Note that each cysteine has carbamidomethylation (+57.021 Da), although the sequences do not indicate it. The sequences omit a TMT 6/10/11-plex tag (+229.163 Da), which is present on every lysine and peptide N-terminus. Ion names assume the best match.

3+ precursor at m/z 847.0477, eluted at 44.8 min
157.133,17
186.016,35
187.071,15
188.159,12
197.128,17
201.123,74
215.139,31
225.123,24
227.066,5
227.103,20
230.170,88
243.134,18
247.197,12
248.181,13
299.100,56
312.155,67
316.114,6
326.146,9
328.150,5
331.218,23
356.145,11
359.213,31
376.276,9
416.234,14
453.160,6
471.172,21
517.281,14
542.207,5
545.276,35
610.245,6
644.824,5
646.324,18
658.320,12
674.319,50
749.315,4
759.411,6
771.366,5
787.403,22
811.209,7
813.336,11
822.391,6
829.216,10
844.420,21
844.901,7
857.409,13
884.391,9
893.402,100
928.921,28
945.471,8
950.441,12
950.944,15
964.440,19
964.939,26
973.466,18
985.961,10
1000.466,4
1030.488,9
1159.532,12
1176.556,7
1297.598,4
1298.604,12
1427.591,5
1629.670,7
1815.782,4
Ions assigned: 186.016 y(1), 299.100 y(2), 359.213 b(1), 416.234 b(2), 545.276 b(3), 674.319 b(4), 787.403 b(5), 844.420 b(6), 973.466 b(7), 1030.488 b(8), 1159.532 b(9), 658.320 b(10)^2, 771.366 b(12)^2, 893.402 b(14)^2, 928.921 b(15)^2, 964.440 b(16)^2, 201.123 y(2)-H3PO4, 1298.604 b(10)-NH3, 884.391 b(14)-H2O^2, 331.218 a(1), 517.281 a(3), 646.324 a(4), 759.411 a(5), 945.471 a(7), 187.071 GE internal, 215.139 EL-CO internal, 225.123 EL-H2O internal, 227.103 PE internal, 243.134 EL internal, 316.114 GEE internal, 356.145 PEE internal, 471.172 PEED internal, 542.207 PEEDA internal, 230.170 whole tag, 964.939 b(16)^2 13C
Leading candidate: EGEELGEGERPEEDAAALELS[+79.9663], 0.99
Modifications: phosphorylation on S21
Elemental formula: C99[13C]4H165N25[15N]O46P
Calculated mass: 2538.1213 Da
Precursor error: -0.0 ppm
Share of listed intensity explained: 74%
Backbone bonds with an ion: 16 of 20
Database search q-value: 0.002
Organism: Homo sapiens
Peptide ends: one end was not made by the enzyme

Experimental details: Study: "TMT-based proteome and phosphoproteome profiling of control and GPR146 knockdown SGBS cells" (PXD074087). The sample analysed here came from Homo sapiens. Conditions of this sample: strain: SGBS; material: preadipocyte cells; extract: TiO2-enriched phosphopeptides; multiplexed conditions: control and GPR146 knockdown, 3 replicates each. Peptides were generated by digestion with trypsin. MS2 spectra: HCD, acquired on Orbitrap Fusion Lumos.